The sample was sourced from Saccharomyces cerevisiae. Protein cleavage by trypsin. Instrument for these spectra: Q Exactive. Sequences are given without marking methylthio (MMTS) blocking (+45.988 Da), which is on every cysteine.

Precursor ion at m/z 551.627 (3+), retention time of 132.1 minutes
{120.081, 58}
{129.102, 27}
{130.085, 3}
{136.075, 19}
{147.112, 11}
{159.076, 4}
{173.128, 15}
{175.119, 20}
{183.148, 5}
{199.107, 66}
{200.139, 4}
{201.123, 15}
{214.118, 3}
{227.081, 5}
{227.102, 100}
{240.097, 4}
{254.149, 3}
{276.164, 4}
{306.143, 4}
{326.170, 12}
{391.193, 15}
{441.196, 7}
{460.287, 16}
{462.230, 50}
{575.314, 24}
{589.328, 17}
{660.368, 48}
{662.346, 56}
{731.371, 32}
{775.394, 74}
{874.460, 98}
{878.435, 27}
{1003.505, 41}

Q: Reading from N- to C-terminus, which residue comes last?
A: Arginine, symbol R.

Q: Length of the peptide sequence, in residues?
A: 14 residues in total.

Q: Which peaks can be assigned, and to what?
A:
| m/z | ion |
|---|---|
| 120.081 | Imm-F |
| 662.346 | y6 |
| 462.230 | y4 |
| 731.371 | b6 |
| 878.435 | b7 |
| 575.314 | y5 |
| 175.119 | y1 |
| 136.075 | Imm-Y |
| 391.193 | y3 |

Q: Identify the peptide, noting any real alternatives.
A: KPYINDFLSLASER
How sure: 0.99